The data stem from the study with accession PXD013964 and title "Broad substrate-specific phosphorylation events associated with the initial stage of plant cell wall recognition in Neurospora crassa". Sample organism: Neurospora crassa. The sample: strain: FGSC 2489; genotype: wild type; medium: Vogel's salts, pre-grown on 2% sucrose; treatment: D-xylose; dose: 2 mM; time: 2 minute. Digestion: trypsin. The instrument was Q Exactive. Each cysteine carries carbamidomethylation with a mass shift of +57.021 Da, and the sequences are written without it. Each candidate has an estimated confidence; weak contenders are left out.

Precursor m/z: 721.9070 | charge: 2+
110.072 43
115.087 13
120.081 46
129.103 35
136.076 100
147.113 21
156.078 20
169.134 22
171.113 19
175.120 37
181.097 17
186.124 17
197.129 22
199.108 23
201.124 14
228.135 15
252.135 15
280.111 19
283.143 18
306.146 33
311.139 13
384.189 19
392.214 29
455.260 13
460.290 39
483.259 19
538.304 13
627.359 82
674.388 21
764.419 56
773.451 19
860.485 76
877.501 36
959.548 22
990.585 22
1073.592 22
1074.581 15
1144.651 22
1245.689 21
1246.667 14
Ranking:
- VPTANVSVVDLTAR via the M+1 peak - 90%
Formula: C62H108N18O21
Intensity explained: 33%
Bonds covered: 9 of 13
Measured neutral mass: 1441.799 Da (M+1 peak)
Order taken from the database: V1-P2, V9-D10, L11-A13
Peaks accounted for:
110.072 43 ?
115.087 13 ?
120.081 46 ?
129.103 35 ?
136.076 100 ?
147.113 21 ?
156.078 20 ?
169.134 22 a2
171.113 19 ?
175.120 37 y1
181.097 17 ?
186.124 17 ?
197.129 22 b2
199.108 23 ?
201.124 14 ?
228.135 15 ?
252.135 15 ?
280.111 19 ?
283.143 18 ?
306.146 33 ?
311.139 13 ?
384.189 19 int. PTAN
392.214 29 ?
455.260 13 a5
460.290 39 y4
483.259 19 b5
538.304 13 ?
627.359 82 ?
674.388 21 y6
764.419 56 ?
773.451 19 y7
860.485 76 y8
877.501 36 ?
959.548 22 y9
990.585 22 ?
1073.592 22 y10
1074.581 15 ?
1144.651 22 y11
1245.689 21 y12
1246.667 14 ?
Probably co-isolated: AAYFLLHPNQLR (2+, m/z 721.90): b3 = 306.146, y5 = 627.359, y6 = 764.419, y7 = 877.501, y8 = 990.585